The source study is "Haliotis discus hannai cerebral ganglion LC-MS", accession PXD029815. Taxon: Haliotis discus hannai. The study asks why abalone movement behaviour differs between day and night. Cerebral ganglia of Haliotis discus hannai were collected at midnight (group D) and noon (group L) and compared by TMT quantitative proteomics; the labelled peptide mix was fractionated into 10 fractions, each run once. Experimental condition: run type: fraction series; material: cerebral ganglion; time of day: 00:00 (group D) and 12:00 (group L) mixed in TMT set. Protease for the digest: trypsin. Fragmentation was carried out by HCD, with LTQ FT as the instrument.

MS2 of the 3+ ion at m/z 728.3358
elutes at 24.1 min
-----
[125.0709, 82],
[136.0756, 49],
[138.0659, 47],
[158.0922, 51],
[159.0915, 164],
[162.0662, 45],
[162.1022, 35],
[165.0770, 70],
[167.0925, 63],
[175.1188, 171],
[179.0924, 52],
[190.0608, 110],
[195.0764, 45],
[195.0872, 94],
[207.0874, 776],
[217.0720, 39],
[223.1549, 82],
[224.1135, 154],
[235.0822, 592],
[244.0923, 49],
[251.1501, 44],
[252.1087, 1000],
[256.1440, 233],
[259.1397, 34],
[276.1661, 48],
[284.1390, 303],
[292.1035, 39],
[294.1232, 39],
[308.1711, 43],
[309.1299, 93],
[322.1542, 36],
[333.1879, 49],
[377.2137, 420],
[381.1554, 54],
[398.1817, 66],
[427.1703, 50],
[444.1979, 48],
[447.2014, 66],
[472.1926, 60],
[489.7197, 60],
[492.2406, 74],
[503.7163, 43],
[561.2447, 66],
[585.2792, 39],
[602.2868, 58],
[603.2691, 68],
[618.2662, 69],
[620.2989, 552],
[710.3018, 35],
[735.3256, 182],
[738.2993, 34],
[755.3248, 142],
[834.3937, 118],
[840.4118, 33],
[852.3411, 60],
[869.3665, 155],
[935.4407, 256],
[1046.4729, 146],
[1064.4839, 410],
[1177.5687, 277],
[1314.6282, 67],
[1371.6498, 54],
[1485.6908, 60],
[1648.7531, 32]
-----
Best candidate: HNPWYNGHIETVDQDTTR
Estimated confidence: 99%
Lower-ranked matches: none
PTMs: none
Share of listed intensity explained: 79%
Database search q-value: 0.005
From protein: Hemocyanin type 1 (A0A7R6RYX0)
Protein positions: 973-990
Precursor neutral mass: 2181.986 Da
Order taken from the database: H1-N2, P3-W4
What each peak is:
-----
[125.0709, 82] unassigned,
[136.0756, 49] Y immonium,
[138.0659, 47] unassigned,
[158.0922, 51] y1-NH3,
[159.0915, 164] W immonium,
[162.0662, 45] unassigned,
[162.1022, 35] unassigned,
[165.0770, 70] unassigned,
[167.0925, 63] int GH-CO,
[175.1188, 171] y1,
[179.0924, 52] unassigned,
[190.0608, 110] unassigned,
[195.0764, 45] unassigned,
[195.0872, 94] int GH,
[207.0874, 776] unassigned,
[217.0720, 39] unassigned,
[223.1549, 82] int HI-CO,
[224.1135, 154] a2,
[235.0822, 592] b2-NH3,
[244.0923, 49] int DQ,
[251.1501, 44] int HI,
[252.1087, 1000] b2,
[256.1440, 233] int PW-CO,
[259.1397, 34] y2-NH3,
[276.1661, 48] y2,
[284.1390, 303] int PW,
[292.1035, 39] unassigned,
[294.1232, 39] unassigned,
[308.1711, 43] int GHI,
[309.1299, 93] int NGH,
[322.1542, 36] unassigned,
[333.1879, 49] unassigned,
[377.2137, 420] y3,
[381.1554, 54] unassigned,
[398.1817, 66] int NPW,
[427.1703, 50] unassigned,
[444.1979, 48] unassigned,
[447.2014, 66] int PWY,
[472.1926, 60] int YNGH,
[489.7197, 60] unassigned,
[492.2406, 74] y4,
[503.7163, 43] b8²⁺,
[561.2447, 66] int NPWY,
[585.2792, 39] unassigned,
[602.2868, 58] y5-H2O,
[603.2691, 68] y5-NH3,
[618.2662, 69] int PWYNG,
[620.2989, 552] y5,
[710.3018, 35] unassigned,
[735.3256, 182] y6,
[738.2993, 34] unassigned,
[755.3248, 142] int PWYNGH,
[834.3937, 118] y7,
[840.4118, 33] unassigned,
[852.3411, 60] b7-NH3,
[869.3665, 155] b7,
[935.4407, 256] y8,
[1046.4729, 146] y9-H2O,
[1064.4839, 410] y9,
[1177.5687, 277] y10,
[1314.6282, 67] y11,
[1371.6498, 54] y12,
[1485.6908, 60] y13,
[1648.7531, 32] y14
-----